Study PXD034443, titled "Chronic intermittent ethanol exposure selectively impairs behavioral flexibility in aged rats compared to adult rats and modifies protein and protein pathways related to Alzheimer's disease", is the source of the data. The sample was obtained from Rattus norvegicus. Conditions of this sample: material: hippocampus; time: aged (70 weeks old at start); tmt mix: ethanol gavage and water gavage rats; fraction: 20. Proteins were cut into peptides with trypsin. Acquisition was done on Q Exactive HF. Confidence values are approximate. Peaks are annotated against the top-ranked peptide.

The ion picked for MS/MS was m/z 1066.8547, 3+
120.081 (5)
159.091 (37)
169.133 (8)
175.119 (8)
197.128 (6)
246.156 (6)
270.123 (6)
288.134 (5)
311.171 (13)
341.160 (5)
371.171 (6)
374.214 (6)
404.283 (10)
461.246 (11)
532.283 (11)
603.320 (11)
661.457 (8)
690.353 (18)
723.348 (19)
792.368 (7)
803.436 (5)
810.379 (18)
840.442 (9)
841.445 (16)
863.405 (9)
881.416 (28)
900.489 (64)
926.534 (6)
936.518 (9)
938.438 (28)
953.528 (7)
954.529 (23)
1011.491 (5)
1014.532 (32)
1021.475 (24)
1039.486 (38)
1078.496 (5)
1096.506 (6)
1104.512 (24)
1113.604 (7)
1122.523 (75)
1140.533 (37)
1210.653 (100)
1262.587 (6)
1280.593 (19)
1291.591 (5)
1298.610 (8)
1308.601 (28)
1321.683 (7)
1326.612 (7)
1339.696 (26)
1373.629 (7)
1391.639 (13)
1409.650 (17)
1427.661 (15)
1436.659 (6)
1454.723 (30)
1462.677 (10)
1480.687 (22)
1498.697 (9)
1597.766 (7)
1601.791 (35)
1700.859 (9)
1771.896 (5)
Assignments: 175.119 y1 +R; 246.156 y2 +A; 374.214 y4 +GA; 461.246 y5 +S; 532.283 y6 +A; 603.320 y7 +A; 690.353 y8 +S; 803.436 y9 +L; 900.489 y10 +P; 1014.532 y11 +N; 1113.604 y12 +V; 1210.653 y13 +P; 1339.696 y14 +E; 1454.723 y15 +D; 1601.791 y16 +F; 1700.859 y17 +V; 1771.896 y18 +A; 723.348 b4; 810.379 b5 +S; 881.416 b6 +A; 938.438 b7 +G; 1039.486 b8 +T; 1140.533 b9 +T; 1326.612 b10 +W; 1427.661 b11 +T; 1498.697 b12 +A; 1597.766 b13 +V; 1321.683 y14-H2O; 792.368 b5-H2O; 863.405 b6-H2O; 1021.475 b8-H2O; 1122.523 b9-H2O; 1308.601 b10-H2O; 1409.650 b11-H2O; 1480.687 b12-H2O; 1011.491 a8; 1298.610 a10; 169.133 internal PV-CO; 197.128 internal PV; 270.123 internal TW-H2O; 288.134 internal TW; 311.171 internal PVN; 120.081 imm. F; 159.091 imm. W
ID: [TMTpro]-SESDSAGTTWTAVFDEPVNPLSAASGAAR 99%
Error: -0.5 ppm
Explained intensity: 81%
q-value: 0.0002
Species: Rattus norvegicus
Observed mass: 3197.542 Da
Order not shown by the fragments: S1-D4, G26-A27